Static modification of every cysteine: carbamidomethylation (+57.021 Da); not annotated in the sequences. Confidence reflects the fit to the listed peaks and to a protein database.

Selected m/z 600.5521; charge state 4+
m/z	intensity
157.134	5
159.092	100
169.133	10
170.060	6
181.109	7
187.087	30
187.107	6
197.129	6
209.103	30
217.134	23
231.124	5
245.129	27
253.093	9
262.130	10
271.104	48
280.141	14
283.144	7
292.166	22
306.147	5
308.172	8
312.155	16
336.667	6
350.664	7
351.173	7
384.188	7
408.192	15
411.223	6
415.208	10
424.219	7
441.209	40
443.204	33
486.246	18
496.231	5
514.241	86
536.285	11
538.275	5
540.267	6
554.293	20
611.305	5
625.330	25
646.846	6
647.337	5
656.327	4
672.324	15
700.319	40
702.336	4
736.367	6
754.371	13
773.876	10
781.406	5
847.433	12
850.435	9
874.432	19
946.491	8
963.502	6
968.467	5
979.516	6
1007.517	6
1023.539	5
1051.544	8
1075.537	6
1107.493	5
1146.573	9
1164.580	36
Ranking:
#1 HAAYAWPFYKPVDVEALGLHD, probability 99%
Modified residues: none
Calculated mass: 2398.1746 Da
Bond coverage: 15 of 20
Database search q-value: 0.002
Protein match: Bromodomain-containing protein 4 (BRD4, O60885)
Organism: Homo sapiens
Specificity: one end was not made by the enzyme
Peak identities:
m/z 271.104: y2
m/z 384.188: y3
m/z 441.209: y4
m/z 554.293: y5
m/z 625.330: y6
m/z 754.371: y7
m/z 968.467: y9
m/z 1164.580: y11
m/z 646.846: y12++
m/z 850.435: y15++
m/z 209.103: b2
m/z 280.141: b3
m/z 443.204: b4
m/z 514.241: b5
m/z 700.319: b6
m/z 350.664: b6++
m/z 773.876: b13++
m/z 253.093: y2-H2O
m/z 536.285: y5-H2O
m/z 736.367: y7-H2O
m/z 1146.573: y11-H2O
m/z 262.130: b3-H2O
m/z 496.231: b5-H2O
m/z 181.109: a2
m/z 415.208: a4
m/z 486.246: a5
m/z 672.324: a6
m/z 169.133: int. PV-CO
m/z 197.129: int. PV
m/z 217.134: int. PF-CO
m/z 245.129: int. PF
m/z 292.166: int. YK
m/z 306.147: int. AAY
m/z 308.172: int. GLH
m/z 312.155: int. PVD
m/z 408.192: int. PFY
m/z 411.223: int. PVDV
m/z 540.267: int. PVDVE
m/z 611.305: int. PVDVEA
m/z 159.092: imm(W)

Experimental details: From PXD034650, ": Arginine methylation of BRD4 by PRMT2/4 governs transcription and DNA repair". Derived from Homo sapiens. Sample details: strain: HEK293T; material: Myc-BRD4 immunoprecipitate gel band; genotype: overexpression of Myc-BRD4. Protein cleavage by trypsin. How were the spectra acquired? On Orbitrap Fusion Lumos, using HCD.